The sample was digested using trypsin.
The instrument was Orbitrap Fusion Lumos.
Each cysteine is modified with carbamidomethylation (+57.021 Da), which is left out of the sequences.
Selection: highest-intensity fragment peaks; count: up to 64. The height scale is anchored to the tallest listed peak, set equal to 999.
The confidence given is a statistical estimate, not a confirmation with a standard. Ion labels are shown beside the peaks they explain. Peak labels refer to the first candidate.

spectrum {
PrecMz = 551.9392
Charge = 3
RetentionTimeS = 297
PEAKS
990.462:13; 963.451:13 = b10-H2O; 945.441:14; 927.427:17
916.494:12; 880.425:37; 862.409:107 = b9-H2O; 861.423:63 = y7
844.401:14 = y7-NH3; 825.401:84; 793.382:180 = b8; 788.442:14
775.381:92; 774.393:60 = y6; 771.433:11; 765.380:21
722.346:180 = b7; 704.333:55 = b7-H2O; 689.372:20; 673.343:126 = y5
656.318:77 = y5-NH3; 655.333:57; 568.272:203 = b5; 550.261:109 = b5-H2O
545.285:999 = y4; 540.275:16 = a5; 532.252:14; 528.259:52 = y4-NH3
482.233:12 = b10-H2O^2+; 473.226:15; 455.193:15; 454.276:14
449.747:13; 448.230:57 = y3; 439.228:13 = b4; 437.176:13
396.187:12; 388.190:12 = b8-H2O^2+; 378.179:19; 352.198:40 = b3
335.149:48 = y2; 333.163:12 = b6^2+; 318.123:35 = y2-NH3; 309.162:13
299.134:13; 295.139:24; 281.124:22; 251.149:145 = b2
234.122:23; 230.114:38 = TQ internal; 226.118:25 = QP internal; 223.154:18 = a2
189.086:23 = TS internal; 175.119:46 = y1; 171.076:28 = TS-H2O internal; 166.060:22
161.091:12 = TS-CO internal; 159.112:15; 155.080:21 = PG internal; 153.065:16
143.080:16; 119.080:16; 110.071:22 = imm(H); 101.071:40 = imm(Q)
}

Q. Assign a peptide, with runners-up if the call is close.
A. LHTSEPGASTQPLCR [confident]